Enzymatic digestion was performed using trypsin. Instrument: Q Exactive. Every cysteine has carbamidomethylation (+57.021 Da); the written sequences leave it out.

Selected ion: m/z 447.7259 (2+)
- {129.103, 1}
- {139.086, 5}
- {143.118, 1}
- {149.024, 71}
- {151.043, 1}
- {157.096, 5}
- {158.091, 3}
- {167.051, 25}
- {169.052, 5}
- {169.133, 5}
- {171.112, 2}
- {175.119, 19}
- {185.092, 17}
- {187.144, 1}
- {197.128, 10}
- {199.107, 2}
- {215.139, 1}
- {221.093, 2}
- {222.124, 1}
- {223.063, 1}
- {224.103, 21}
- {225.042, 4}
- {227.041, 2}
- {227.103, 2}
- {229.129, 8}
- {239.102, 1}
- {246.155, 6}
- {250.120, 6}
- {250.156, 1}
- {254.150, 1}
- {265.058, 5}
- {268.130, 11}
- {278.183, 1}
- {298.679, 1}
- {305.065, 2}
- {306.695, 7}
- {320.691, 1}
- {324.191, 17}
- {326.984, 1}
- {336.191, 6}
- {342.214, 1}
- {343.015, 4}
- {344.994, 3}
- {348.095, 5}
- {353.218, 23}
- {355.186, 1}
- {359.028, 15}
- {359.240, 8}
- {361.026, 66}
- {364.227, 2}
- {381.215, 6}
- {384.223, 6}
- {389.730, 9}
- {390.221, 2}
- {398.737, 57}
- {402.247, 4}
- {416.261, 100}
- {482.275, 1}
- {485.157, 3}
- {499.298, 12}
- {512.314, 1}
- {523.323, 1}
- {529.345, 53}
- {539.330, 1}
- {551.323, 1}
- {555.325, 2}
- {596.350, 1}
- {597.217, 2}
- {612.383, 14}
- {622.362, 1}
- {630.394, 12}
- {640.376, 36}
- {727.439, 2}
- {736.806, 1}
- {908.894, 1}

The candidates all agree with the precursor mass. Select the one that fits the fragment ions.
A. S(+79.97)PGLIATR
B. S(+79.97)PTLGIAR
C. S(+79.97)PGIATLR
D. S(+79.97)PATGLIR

B, peptide S(+79.97)PTLGIAR. Matched b and y ions by option: 5 for A, 9 for B, 5 for C and 5 for D.

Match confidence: 0.98
Fragment ions: 416.261 is y4; 398.737 is prec-H3PO4++; 529.345 is y5; 175.119 is y1; 612.383 is y6-H2O; 630.394 is y6; 268.130 is b3-H3PO4; 197.128 is int. TL-H2O; 359.240 is y3; 229.129 is y2-NH3; 306.695 is y6-H2O++; 381.215 is b4-H3PO4; 246.155 is y2; 348.095 is b3-H2O; 265.058 is b2; 158.091 is y1-NH3; 199.107 is int. PT; 364.227 is y7++; 171.112 is int. LG; 727.439 is y7; 187.144 is int. TL-CO; 622.362 is b7-H3PO4; 342.214 is y3-NH3; 143.118 is int. LG-CO; 551.323 is b6-H3PO4; 512.314 is y5-NH3; 215.139 is int. TL